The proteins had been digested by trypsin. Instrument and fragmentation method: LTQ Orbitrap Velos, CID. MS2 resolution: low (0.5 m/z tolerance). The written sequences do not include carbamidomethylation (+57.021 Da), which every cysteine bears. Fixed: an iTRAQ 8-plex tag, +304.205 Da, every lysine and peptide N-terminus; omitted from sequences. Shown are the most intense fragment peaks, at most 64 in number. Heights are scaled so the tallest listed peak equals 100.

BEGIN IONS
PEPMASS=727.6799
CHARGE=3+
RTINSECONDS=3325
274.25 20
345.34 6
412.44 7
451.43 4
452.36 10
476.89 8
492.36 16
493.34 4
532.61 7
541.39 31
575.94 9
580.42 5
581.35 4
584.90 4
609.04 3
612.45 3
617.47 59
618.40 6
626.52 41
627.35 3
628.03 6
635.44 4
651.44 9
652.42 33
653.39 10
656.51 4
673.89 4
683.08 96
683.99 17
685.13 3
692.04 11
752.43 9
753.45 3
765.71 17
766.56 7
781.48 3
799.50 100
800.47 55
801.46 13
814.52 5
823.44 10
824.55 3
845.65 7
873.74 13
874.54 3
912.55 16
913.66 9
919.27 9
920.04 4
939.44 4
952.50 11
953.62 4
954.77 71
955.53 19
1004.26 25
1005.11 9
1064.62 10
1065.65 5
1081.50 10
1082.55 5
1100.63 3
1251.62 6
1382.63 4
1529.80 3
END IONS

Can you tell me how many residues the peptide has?
16 amino acid residues.

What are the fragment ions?
| m/z | ion |
|---|---|
| 274.25 | y2 |
| 345.34 | y3 |
| 452.36 | b1 |
| 492.36 | y4 |
| 493.34 | y4 13C |
| 541.39 | b7^2 |
| 575.94 | b8-H2O^2 |
| 581.35 | b2 |
| 584.90 | b8^2 |
| 626.52 | b9-H2O^2 |
| 652.42 | y5 |
| 653.39 | y5 13C |
| 683.08 | b10-H2O^2 |
| 692.04 | b10^2 |
| 752.43 | b4 |
| 753.45 | b4 13C |
| 765.71 | b11^2 |
| 781.48 | y6-H2O |
| 799.50 | y6 |
| 800.47 | y6 13C |
| 823.44 | b5 |
| 824.55 | b5 13C |
| 845.65 | b12^2 |
| 912.55 | y7 |
| 913.66 | y7 13C |
| 919.27 | b13^2 |
| 952.50 | b6 |
| 953.62 | b6 13C |
| 954.77 | b14^2 |
| 1004.26 | b15^2 |
| 1081.50 | b7 |
| 1082.55 | b7 13C |
| 1100.63 | y9 |
| 1251.62 | b9-H2O |
| 1382.63 | b10 |
| 1529.80 | b11 |

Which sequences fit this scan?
{"M[+15.9949]EGNAEESTLFCFAVR": 0.99}

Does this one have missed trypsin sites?
No site was missed.

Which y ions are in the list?
y2, y3, y4, y5, y6, y7 and y9.

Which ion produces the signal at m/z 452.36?
Identity of m/z 452.36: b1 - the first residue (M), charge 1+.